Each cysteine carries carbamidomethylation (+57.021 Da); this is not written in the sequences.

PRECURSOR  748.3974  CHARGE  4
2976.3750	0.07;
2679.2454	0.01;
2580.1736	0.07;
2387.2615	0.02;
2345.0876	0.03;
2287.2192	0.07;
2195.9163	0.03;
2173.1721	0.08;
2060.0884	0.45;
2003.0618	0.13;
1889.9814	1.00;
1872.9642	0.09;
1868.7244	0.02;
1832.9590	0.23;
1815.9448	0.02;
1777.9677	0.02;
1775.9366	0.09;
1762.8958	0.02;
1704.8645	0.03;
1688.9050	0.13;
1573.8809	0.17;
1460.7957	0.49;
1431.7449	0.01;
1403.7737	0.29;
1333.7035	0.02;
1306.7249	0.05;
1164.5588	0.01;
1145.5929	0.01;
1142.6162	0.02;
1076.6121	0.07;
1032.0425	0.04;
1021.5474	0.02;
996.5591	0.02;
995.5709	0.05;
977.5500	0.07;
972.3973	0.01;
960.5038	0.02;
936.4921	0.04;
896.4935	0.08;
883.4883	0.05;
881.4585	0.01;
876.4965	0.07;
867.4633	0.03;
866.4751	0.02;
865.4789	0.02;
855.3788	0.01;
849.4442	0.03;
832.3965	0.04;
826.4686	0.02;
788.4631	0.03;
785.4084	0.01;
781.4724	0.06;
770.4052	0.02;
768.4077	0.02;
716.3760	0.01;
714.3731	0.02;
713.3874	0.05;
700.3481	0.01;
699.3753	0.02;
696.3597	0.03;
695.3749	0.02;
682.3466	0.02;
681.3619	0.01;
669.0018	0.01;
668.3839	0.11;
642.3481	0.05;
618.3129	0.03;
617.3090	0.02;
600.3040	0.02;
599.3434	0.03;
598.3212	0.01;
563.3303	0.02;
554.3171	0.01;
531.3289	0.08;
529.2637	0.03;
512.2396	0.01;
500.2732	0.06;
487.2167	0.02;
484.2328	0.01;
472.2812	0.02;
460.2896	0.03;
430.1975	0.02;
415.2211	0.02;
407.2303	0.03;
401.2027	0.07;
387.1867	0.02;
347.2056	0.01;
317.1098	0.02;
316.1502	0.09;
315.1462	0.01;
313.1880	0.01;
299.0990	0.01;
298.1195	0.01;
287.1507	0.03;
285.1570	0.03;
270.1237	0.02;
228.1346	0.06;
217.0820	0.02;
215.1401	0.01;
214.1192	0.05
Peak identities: none made
Putative peptide: unidentified

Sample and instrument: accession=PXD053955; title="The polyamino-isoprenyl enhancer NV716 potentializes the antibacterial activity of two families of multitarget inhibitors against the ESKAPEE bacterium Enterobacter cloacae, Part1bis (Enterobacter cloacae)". Taxon: Enterobacter cloacae. Digestion was done with trypsin. Source instrument: Q Exactive Plus. Where isotope peaks gave a fragment's charge, it was converted to its singly charged m/z.